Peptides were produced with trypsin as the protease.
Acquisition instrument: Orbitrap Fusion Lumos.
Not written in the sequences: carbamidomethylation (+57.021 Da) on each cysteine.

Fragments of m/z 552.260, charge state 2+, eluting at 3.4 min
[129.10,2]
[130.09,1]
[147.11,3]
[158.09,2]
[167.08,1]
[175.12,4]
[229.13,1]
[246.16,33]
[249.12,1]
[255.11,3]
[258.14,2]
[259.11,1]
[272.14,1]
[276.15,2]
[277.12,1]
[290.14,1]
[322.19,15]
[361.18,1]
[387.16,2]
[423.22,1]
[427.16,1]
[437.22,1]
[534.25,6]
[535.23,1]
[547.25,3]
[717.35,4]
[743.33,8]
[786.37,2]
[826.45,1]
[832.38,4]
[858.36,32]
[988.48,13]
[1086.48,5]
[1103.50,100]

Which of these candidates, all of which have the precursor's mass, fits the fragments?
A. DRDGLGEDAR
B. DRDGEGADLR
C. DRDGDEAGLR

DRDGLGEDAR, listed as A. Matches among the b and y ions: 11 for A, 6 for B and 6 for C.

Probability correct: 99%
Fragment ions:
158.09	y1-NH3
175.12	y1
229.13	y2-NH3
246.16	y2
255.11	b2-NH3
272.14	b2
361.18	y3
387.16	b3
427.16	b4-NH3
547.25	y5
717.35	y7
743.33	b7
832.38	y8
858.36	b8
988.48	y9
1103.50	precursor